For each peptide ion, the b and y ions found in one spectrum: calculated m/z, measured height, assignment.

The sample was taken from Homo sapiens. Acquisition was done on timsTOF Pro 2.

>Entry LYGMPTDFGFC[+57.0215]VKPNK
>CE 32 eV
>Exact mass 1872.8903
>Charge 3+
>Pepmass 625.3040
261.156/8.69 [y2]
277.155/14.42 [b2]
293.190/13.20 [y5(2+)]
334.176/9.20 [b3]
358.208/7.57 [y3]
373.205/14.93 [y6(2+)]
446.739/10.02 [y7(2+)]
465.217/8.69 [b4]
475.250/12.07 [y8(2+)]
486.303/9.92 [y4]
548.784/23.62 [y9(2+)]
562.269/6.85 [b5]
585.372/8.07 [y5]
606.298/10.33 [y10(2+)]
656.821/9.30 [y11(2+)]
663.317/6.03 [b6]
705.348/100.00 [y12(2+)]
745.403/9.20 [y6]
770.868/10.74 [y13(2+)]
778.344/9.20 [b7]
799.379/17.59 [y14(2+)]
880.910/11.96 [y15(2+)]
892.471/11.15 [y7]
949.492/15.03 [y8]
1096.561/6.44 [y9]
1211.588/3.88 [y10]
1312.635/3.38 [y11]
1409.688/1.94 [y12]

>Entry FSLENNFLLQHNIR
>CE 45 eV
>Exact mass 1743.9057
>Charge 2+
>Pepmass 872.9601
235.108/19.36 [b2]
288.203/34.40 [y2]
348.192/37.28 [b3]
402.246/24.56 [y3]
477.234/23.69 [b4]
539.305/100.00 [y4]
591.277/17.05 [b5]
667.363/62.16 [y5]
705.320/23.69 [b6]
780.448/51.46 [y6]
852.389/21.09 [b7]
893.532/50.00 [y7]
965.473/17.35 [b8]
1040.600/41.33 [y8]
1078.557/17.92 [b9]
1154.643/15.32 [y9]
1268.686/15.32 [y10]
1343.674/2.89 [b11]

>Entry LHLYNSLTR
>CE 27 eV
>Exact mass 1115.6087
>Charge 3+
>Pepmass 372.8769
251.150/82.62 [b2]
276.167/100.00 [y2]
364.234/57.62 [b3]
389.251/74.32 [y3]
433.740/45.14 [y7(2+)]
476.283/69.43 [y4]
527.298/67.38 [b4]
641.341/40.97 [b5]

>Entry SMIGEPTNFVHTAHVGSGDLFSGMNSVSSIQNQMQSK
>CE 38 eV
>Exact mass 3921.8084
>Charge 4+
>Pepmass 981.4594
332.164/48.17 [b3]
362.203/43.07 [y3]
493.244/65.67 [y4]
518.228/64.26 [b5]
532.264/83.20 [y9(2+)]
575.780/75.20 [y10(2+)]
625.314/81.01 [y11(2+)]
725.851/40.14 [y13(2+)]
735.345/87.60 [y6]
811.393/80.27 [b15(2+)]
863.398/51.07 [y16(2+)]
863.404/64.94 [y7]
977.440/17.52 [b9]
1025.986/62.79 [b20(2+)]
1063.520/100.00 [y9]
1079.499/54.74 [y20(2+)]
1099.520/7.30 [b21(2+)]
1150.552/50.34 [y10]
1151.526/6.57 [y22(2+)]
1171.547/63.53 [b23(2+)]
1213.567/54.00 [b11]
1249.620/34.30 [y11]
1387.139/42.33 [b27(2+)]
1581.736/6.57 [y14]

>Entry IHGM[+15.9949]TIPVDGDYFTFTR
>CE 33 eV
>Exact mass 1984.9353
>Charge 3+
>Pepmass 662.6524
308.172/23.32 [b3]
383.699/81.35 [b7(2+)]
423.235/36.28 [y3]
524.283/62.16 [y4]
556.255/100.00 [b5]
659.309/56.98 [y11(2+)]
669.339/69.97 [b6]
671.351/44.56 [y5]
715.851/63.72 [y12(2+)]
766.375/4.66 [y13(2+)]
782.361/66.85 [b14(2+)]
834.414/51.81 [y6]
865.460/43.53 [b8]
906.419/45.07 [b16(2+)]
949.441/10.36 [y7]
980.487/39.38 [b9]
1006.463/11.91 [y8]
1121.490/24.35 [y9]
1152.535/35.23 [b11]
1220.558/25.39 [y10]
1317.611/41.97 [y11]

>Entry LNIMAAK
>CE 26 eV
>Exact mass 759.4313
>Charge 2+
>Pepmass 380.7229
218.150/56.84 [y2]
228.134/74.12 [b2]
289.187/92.09 [y3]
420.228/35.25 [y4]
533.312/100.00 [y5]
614.333/6.48 [b6]
647.354/83.45 [y6]

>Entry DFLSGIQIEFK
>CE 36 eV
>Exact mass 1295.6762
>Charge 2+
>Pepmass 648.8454
263.103/45.41 [b2]
294.181/63.18 [y2]
376.187/68.12 [b3]
423.224/100.00 [y3]
463.219/27.00 [b4]
536.308/32.52 [y4]
664.366/51.51 [y5]
761.383/27.61 [b7]
777.451/49.68 [y6]
834.472/42.33 [y7]
921.504/73.63 [y8]
1034.588/49.68 [y9]

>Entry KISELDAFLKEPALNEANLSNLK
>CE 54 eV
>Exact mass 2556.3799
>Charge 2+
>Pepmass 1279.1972
458.261/7.82 [b4]
571.345/51.32 [b5]
574.356/73.05 [y5]
686.372/57.37 [b6]
688.399/100.00 [y6]
757.409/68.70 [b7]
1145.656/16.52 [b10]
1283.695/22.61 [y12]
1412.738/33.03 [y13]

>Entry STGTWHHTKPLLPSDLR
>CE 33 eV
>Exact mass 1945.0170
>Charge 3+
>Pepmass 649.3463
288.203/96.24 [y2]
294.161/89.26 [y5(2+)]
454.704/65.04 [b8(2+)]
455.771/79.05 [y8(2+)]
490.262/37.08 [y4]
518.752/60.74 [b9(2+)]
533.235/38.18 [b5]
567.278/37.65 [b10(2+)]
587.315/77.98 [y5]
623.820/60.21 [b11(2+)]
638.872/63.43 [y11(2+)]
670.294/46.24 [b6]
680.362/100.00 [b12(2+)]
700.399/82.81 [y6]
707.402/44.09 [y12(2+)]
800.441/13.44 [y13(2+)]
807.353/26.34 [b7]
813.483/36.01 [y7]
829.918/60.74 [b15(2+)]
850.965/48.93 [y14(2+)]
879.476/91.94 [y15(2+)]
908.401/12.37 [b8]
910.536/29.57 [y8]
1036.496/54.83 [b9]
1139.678/16.13 [y10]
1413.796/31.71 [y12]

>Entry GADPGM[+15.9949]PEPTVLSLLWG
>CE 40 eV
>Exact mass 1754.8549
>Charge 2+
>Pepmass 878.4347
262.119/100.00 [y2]
375.203/53.03 [y3]
488.287/51.51 [y4]
545.202/53.81 [b6]
688.403/56.05 [y6]
771.298/77.29 [b8]
969.398/33.33 [b10]
985.572/64.40 [y9]
1068.467/43.19 [b11]
1181.551/39.40 [b12]
1211.667/40.92 [y11]
1268.583/31.81 [b13]
1381.667/56.05 [b14]
1494.751/45.46 [b15]

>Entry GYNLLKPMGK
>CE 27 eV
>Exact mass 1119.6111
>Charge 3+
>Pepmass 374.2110
335.175/61.23 [y3]
393.749/57.52 [y7(2+)]
432.228/47.51 [y4]
560.323/100.00 [y5]
673.407/38.13 [y6]
917.491/5.62 [b8]

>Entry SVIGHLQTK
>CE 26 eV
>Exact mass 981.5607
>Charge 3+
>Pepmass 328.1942
248.160/61.33 [y2]
313.685/58.64 [y5(2+)]
342.195/71.34 [y6(2+)]
376.219/72.02 [y3]
448.272/26.66 [y8(2+)]
489.303/100.00 [y4]
626.362/66.02 [y5]
683.383/96.68 [y6]
796.468/66.02 [y7]